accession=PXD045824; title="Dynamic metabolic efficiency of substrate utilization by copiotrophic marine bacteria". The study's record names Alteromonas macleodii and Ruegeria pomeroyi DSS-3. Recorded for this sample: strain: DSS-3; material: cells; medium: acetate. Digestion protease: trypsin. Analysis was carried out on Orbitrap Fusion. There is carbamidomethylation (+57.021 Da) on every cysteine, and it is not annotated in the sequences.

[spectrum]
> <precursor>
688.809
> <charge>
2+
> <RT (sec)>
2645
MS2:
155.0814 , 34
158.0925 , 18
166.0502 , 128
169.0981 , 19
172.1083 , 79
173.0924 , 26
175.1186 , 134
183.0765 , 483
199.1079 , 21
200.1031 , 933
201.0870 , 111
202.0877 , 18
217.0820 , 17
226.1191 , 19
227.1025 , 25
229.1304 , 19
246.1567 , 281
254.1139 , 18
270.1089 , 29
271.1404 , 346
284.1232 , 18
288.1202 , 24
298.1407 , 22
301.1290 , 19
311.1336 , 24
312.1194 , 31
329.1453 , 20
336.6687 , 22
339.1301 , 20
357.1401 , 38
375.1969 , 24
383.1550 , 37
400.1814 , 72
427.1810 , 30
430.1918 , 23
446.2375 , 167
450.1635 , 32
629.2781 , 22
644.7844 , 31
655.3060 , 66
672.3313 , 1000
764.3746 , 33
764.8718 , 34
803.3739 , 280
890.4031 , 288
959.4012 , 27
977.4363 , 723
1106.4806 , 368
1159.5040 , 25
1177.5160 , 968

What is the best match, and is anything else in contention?
AQAESSMPEAEAR
Certainty: almost certain, 99%

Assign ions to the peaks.
158.09	y1-NH3
172.11	a2
173.09	int. AE-CO
175.12	y1
183.08	b2-NH3
199.11	int. PE-CO
200.10	b2
201.09	int. AE
217.08	int. ES
227.10	int. PE
229.13	y2-NH3
246.16	y2
254.11	b3-NH3
270.11	int. AES-H2O
271.14	b3
288.12	int. AES
298.14	int. PEA
311.13	int. QAE-H2O
329.15	int. QAE
336.67	y6²⁺
375.20	y3
383.16	b4-NH3
400.18	b4
427.18	int. PEAE
446.24	y4
644.78	y12-NH3²⁺
655.31	y6-NH3
672.33	y6
803.37	y7
890.40	y8
977.44	y9
1106.48	y10
1159.50	y11-H2O
1177.52	y11

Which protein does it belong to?
Efflux transporter, RND family, MFP subunit (SPO2331, Q5LR01, Ruegeria pomeroyi), residues 155 to 167.

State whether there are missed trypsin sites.
There are none.

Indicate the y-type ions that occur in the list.
y1, y2, y3, y4, y6, y7, y8, y9, y10 and y11.

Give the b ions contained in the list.
b2, b3 and b4.